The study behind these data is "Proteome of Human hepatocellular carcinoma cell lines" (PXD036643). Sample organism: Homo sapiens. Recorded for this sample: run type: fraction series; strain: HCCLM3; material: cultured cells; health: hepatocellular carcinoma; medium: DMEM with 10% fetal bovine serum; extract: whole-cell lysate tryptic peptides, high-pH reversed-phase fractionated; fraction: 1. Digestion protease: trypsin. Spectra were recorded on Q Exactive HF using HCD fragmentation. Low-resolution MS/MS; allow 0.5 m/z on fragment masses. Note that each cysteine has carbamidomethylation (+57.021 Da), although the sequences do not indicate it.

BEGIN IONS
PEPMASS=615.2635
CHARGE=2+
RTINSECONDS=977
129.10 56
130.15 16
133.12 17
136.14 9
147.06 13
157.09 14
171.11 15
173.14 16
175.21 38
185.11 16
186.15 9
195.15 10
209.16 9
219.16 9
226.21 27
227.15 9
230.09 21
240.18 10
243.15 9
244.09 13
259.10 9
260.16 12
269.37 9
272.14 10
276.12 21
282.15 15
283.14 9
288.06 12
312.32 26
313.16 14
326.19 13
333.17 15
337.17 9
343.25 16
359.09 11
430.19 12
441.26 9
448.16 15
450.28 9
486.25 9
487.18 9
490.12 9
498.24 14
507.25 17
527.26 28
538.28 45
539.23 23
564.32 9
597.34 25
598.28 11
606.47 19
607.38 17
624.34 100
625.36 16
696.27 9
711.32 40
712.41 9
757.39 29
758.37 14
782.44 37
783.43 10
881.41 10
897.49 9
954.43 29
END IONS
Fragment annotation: y6 = 624.34; y7 = 711.32; y1 = 175.21; y8 = 782.44; y10 = 954.43; y5 = 527.26; b2 = 276.12; parent-H2O(2+) = 606.47; a1 = 133.12; y3 = 343.25; y6 M+1 = 625.36; b4 = 448.16; b3 = 333.17; y1-H2O = 157.09; y3-NH3 = 326.19; y4 or b4-H2O = 430.19; y8 M+1 = 783.43; y7 M+1 = 712.41; y9 = 897.49
Ranked matches:
  CDGDASPPSPAR - 99%
Mods: only the fixed ones
Formula: C48H76N16O20S
Precursor error: -1.5 ppm
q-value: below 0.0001
From protein: Histone RNA hairpin-binding protein (SLBP, Q14493)
Neutral mass: 1228.512 Da